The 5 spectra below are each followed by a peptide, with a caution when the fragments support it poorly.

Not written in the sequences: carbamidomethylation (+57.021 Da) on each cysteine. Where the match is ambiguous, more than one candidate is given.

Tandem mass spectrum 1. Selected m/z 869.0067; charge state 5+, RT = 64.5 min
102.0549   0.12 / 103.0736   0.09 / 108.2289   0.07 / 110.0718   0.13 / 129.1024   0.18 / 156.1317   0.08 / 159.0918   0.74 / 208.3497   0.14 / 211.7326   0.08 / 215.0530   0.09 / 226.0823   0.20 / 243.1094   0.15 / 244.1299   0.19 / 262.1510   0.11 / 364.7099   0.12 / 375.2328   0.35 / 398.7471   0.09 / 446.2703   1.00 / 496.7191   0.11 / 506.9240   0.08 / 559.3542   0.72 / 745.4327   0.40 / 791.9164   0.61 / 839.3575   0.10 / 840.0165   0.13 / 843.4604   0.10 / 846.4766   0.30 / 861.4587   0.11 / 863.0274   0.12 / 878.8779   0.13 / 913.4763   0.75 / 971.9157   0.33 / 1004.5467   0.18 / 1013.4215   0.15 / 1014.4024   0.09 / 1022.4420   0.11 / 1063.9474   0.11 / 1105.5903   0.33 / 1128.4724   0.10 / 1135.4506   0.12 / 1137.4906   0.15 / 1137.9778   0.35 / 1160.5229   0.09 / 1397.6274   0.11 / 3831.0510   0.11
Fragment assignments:
| m/z | ion |
|---|---|
| 262.1510 | y(2) +SR |
| 375.2328 | y(3) +L |
| 446.2703 | y(4) +A |
| 559.3542 | y(5) +L |
| 745.4327 | y(6) +W |
| 846.4766 | y(7) +T |
| 1004.5467 | y(9) +SA |
| 1105.5903 | y(10) +T |
| 791.9164 | y(14)^2+ |
| 913.4763 | y(17)^2+ +SGV |
| 1135.4506 | b(9) |
| 878.8779 | b(14)^2+ |
| 971.9157 | b(16)^2+ +AD |
| 1022.4420 | b(17)^2+ +T |
| 1137.4906 | b(19)^2+ +TE |
| 839.3575 | b(21)^3+ +NQ |
| 364.7099 | y(6)-NH3^2+ |
| 861.4587 | y(16)-NH3^2+ |
| 1013.4215 | b(17)-H2O^2+ |
| 1063.9474 | b(18)-H2O^2+ |
| 1128.4724 | b(19)-H2O^2+ |
| 243.1094 | int. NQ |
| 244.1299 | int. DK |
| 102.0549 | imm E |
| 110.0718 | imm H |
| 159.0918 | imm W |
Peptide: MTVAHM[+15.9949]WFDNQIHEADTTENQSGVSFDKTSATWLALSR [toss-up, 55%]; or M[+15.9949]TVAHMWFDNQIHEADTTENQSGVSFDKTSATWLALSR [long shot, 30%]
The fragments leave the site open.
Source protein: Sodium/potassium-transporting ATPase subunit alpha-1 (ATP1A1, P05023); Observed mass: 4339.997 Da

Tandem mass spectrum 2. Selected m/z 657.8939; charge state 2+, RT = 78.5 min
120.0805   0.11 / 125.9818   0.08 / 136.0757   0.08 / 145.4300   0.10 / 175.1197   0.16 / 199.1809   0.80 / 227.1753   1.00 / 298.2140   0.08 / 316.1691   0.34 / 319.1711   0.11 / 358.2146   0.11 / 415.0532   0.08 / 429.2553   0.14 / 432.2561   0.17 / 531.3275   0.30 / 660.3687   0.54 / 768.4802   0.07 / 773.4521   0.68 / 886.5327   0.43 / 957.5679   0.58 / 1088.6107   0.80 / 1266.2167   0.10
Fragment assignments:
| m/z | ion |
|---|---|
| 175.1197 | y(1) +R |
| 319.1711 | y(3) +SG |
| 432.2561 | y(4) +L |
| 531.3275 | y(5) +V |
| 660.3687 | y(6) +E |
| 773.4521 | y(7) +L |
| 886.5327 | y(8) +L |
| 957.5679 | y(9) +A |
| 1088.6107 | y(10) +M |
| 227.1753 | b(2) +IL |
| 358.2146 | b(3) +M |
| 429.2553 | b(4) +A |
| 199.1809 | a(2) |
| 298.2140 | int. ALL |
| 316.1691 | int. LMA |
Peptide: ILMALLEVLSGR [near certain, 99%]
Precursor mass error: -0.6 ppm; Source protein: Calmin (CLMN, Q96JQ2); Observed mass: 1313.773 Da

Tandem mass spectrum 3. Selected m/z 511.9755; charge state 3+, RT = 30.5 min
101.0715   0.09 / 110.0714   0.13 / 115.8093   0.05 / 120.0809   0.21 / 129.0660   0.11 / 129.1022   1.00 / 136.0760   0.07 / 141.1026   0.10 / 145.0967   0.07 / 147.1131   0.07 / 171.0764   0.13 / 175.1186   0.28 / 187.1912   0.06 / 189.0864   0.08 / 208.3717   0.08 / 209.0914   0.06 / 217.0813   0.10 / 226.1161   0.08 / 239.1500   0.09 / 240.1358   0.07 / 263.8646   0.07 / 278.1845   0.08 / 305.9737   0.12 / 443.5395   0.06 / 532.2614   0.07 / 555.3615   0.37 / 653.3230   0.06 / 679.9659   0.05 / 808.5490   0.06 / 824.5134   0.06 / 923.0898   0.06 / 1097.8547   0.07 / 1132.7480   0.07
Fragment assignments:
| m/z | ion |
|---|---|
| 175.1186 | y(1) +R |
| 555.3615 | y(5) |
| 278.1845 | y(5)^2+ |
| 824.5134 | y(8) +PAT |
| 239.1500 | b(2)-H2O |
| 240.1358 | b(2)-NH3 |
| 120.0809 | b(2)-H2O^2+ |
| 101.0715 | a(1) |
Peptide: QKPKVEPATPLAVR [toss-up, 60%]
Observed mass: 1532.905 Da

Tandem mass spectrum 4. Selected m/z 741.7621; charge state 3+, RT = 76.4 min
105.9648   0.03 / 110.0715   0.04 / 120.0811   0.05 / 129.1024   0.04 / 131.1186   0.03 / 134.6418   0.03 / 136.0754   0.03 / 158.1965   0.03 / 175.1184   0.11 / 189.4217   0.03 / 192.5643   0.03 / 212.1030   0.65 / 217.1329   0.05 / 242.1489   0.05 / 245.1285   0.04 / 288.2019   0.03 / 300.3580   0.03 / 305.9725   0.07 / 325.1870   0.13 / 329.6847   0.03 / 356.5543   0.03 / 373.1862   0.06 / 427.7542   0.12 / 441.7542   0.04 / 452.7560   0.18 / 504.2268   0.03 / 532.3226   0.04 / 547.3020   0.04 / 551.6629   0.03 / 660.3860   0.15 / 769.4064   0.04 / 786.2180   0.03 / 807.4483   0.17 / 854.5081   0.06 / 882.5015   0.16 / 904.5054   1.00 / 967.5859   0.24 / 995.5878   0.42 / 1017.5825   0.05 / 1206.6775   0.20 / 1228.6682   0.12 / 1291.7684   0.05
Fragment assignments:
| m/z | ion |
|---|---|
| 175.1184 | y(1) +R |
| 288.2019 | y(2) +L |
| 532.3226 | y(4) +ML |
| 660.3860 | y(5) +Q |
| 807.4483 | y(6) +F |
| 904.5054 | y(7) +P |
| 452.7560 | y(7)^2+ |
| 1017.5825 | y(8) +I |
| 1228.6682 | y(10) +PN |
| 242.1489 | b(2) +LQ |
| 882.5015 | b(7) |
| 441.7542 | b(7)^2+ |
| 995.5878 | b(8) +I |
| 1206.6775 | b(10) +PN |
| 854.5081 | a(7) |
| 967.5859 | a(8) |
| 212.1030 | int. PN |
| 217.1329 | int. PF-CO |
| 245.1285 | int. PF |
| 325.1870 | int. IPN |
| 373.1862 | int. PFQ |
| 504.2268 | int. PFQM |
| 120.0811 | imm F |
Peptide: LQELRELIPNIPFQMLLR [near certain, 99%]
Precursor mass error: +1.6 ppm; Source protein: Pyruvate carboxylase, mitochondrial (PC, P11498); Observed mass: 2222.264 Da

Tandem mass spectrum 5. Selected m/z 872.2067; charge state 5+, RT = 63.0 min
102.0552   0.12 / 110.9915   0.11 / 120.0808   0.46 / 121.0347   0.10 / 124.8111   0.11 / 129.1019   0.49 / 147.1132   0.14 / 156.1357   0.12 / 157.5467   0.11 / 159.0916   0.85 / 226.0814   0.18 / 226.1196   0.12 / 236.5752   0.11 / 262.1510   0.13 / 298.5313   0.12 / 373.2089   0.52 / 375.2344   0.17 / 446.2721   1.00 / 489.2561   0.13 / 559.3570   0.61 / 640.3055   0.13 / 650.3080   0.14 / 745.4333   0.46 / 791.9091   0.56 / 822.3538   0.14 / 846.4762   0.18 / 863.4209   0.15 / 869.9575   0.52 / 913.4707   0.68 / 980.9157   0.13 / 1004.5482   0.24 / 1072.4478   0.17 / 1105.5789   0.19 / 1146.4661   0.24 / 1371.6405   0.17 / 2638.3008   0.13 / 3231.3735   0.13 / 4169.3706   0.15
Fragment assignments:
| m/z | ion |
|---|---|
| 262.1510 | y(2) +SR |
| 375.2344 | y(3) +L |
| 446.2721 | y(4) +A |
| 559.3570 | y(5) +L |
| 745.4333 | y(6) +W |
| 846.4762 | y(7) +T |
| 1004.5482 | y(9) +SA |
| 1105.5789 | y(10) +T |
| 791.9091 | y(14)^2+ |
| 869.9575 | y(16)^2+ +GV |
| 913.4707 | y(17)^2+ +S |
| 822.3538 | b(13)^2+ |
| 1072.4478 | b(18)-NH3^2+ |
| 102.0552 | imm E |
| 120.0808 | imm F |
| 159.0916 | imm W |
Peptide: M[+15.9949]TVAHM[+15.9949]WFDNQIHEADTTENQSGVSFDKTSATWLALSR [very likely, 90%]
Precursor mass error: +2.7 ppm; Source protein: Sodium/potassium-transporting ATPase subunit alpha-1 (ATP1A1, P05023); Observed mass: 4355.997 Da

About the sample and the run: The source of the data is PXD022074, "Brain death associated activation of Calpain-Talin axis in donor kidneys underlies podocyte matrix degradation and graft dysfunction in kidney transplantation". This one is from Homo sapiens. enzyme=trypsin. Instrument | Q Exactive HF.